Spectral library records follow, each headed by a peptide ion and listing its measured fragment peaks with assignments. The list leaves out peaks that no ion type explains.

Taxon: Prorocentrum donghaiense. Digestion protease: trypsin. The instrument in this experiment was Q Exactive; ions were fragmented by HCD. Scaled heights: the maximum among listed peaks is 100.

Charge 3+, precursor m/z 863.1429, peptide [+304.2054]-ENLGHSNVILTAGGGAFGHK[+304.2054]
110.072 33 [imm. H]; 202.082 3 [int(SN)]; 294.691 3 [y2++]; 396.737 5 [y4++]
414.235 13 [int(SNVI)]; 428.234 19 [b5++]; 434.251 9 [b1]; 451.316 26 [y1]
460.762 3 [y6++]; 462.743 7 [b6-H2O++]; 471.748 17 [b6++]; 517.785 3 [y8++]
519.766 39 [b7-H2O++]; 528.771 79 [b7++]; 548.295 10 [b2]; 569.299 9 [b8-H2O++]
578.305 100 [b8++]; 588.374 13 [y2]; 603.830 5 [y10++]; 634.847 28 [b9++]
645.397 13 [y3]; 661.378 10 [b3]; 691.390 7 [b10++]; 718.398 23 [b4]
732.909 11 [b11-H2O++]; 792.460 10 [y4]; 855.461 7 [b5]; 920.514 3 [y6]
942.490 3 [b6]; 977.541 6 [y7]; 1034.569 22 [y8]; 1056.532 7 [b7]
1105.604 13 [y9]; 1155.610 8 [b8]; 1206.651 16 [y10]; 1268.680 2 [b9]
1269.692 3 [b9 M+1]; 1319.743 9 [y11]; 1381.772 3 [b10]; 1432.823 3 [y12]
Conf.: 0.99